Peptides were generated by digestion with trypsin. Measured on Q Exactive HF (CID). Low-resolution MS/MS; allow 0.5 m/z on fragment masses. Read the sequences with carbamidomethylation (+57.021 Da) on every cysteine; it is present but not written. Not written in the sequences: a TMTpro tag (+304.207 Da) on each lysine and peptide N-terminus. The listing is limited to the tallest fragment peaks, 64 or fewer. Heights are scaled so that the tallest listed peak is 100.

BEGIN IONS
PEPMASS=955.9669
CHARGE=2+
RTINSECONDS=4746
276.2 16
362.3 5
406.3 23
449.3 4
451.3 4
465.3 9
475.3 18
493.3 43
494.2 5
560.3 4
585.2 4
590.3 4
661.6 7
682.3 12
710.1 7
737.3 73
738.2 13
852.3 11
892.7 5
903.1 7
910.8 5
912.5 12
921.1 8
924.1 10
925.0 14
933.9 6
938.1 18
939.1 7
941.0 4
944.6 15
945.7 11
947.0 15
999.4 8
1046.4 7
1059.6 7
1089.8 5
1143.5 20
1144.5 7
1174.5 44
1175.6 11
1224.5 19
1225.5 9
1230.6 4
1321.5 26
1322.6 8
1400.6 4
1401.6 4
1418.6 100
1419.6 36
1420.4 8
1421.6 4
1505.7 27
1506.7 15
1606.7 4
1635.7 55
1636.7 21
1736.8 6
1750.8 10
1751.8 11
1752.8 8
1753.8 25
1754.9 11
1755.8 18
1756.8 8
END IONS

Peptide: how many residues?
14 residues long.

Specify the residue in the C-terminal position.
Residue: arginine (R).

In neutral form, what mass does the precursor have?
Subtract 1.00728 from the m/z and multiply the result by 2: 1909.919 Da.

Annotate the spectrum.
276.2 is y2; 406.3 is b1; 465.3 is a2; 475.3 is b2-H2O; 493.3 is b2; 494.2 is b2 iso1; 590.3 is b3; 737.3 is y6; 738.2 is y6 iso1; 852.3 is y7; 912.5 is b6; 947.0 is precursor-H2O^2+; 999.4 is y8; 1059.6 is b7; 1174.5 is b8; 1175.6 is b8 iso1; 1224.5 is y10; 1225.5 is y10 iso1; 1321.5 is y11; 1322.6 is y11 iso1; 1400.6 is y12-H2O; 1401.6 is y12-NH3; 1418.6 is y12; 1419.6 is y12 iso1; 1505.7 is y13; 1506.7 is y13 iso1; 1635.7 is b12; 1636.7 is b12 iso1; 1736.8 is b13

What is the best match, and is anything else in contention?
TSPPPQFDSCVDTR (0.99)

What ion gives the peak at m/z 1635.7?
m/z: 1635.7 | Ion: b12 | Description: the first 12 residues (TSPPPQFDSCVD), charge 1+

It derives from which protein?
Zinc finger CCCH-type antiviral protein 1 (ZC3HAV1, Q7Z2W4), residues 858 to 871.

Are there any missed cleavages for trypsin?
It has none.

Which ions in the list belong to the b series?
b1, b2, b3, b6, b7, b8, b12 and b13.